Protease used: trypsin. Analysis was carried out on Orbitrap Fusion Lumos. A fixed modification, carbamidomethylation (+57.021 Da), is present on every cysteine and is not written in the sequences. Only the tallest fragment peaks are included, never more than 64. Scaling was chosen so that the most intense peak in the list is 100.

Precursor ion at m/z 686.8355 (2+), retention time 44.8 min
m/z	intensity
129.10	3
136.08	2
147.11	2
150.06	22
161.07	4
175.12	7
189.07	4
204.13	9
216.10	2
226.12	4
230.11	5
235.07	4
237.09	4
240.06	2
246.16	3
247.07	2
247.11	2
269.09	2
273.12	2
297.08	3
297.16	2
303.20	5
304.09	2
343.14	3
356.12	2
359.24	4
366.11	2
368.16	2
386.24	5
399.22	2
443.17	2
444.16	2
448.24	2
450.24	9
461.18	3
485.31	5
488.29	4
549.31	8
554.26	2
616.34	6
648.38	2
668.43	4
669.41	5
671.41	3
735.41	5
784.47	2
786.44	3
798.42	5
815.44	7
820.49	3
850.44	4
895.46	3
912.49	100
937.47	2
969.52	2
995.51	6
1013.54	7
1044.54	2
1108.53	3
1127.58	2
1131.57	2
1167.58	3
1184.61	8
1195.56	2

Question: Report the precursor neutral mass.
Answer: Using (m/z − 1.00728) × 2, the mass is 1371.656 Da.

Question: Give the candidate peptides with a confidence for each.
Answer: GMGNTPQAQEIAR
Probability correct: 99%

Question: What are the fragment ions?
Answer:
161.07,a2
175.12,y1
189.07,b2
216.10,int NT
226.12,int PQ
246.16,y2
273.12,int GNT
297.16,int PQA
359.24,y3
399.22,y7-H2O 2+
443.17,b5-H2O
444.16,b5-NH3
448.24,y8-NH3 2+
488.29,y4
554.26,int PQAQE
616.34,y5
798.42,y7-NH3
815.44,y7
895.46,y8-NH3
912.49,y8
1013.54,y9
1127.58,y10
1167.58,y11-NH3
1184.61,y11

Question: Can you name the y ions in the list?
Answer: y1, y2, y3, y4, y5, y7, y8, y9, y10 and y11.

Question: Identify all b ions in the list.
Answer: b2.

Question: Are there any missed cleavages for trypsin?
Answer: None.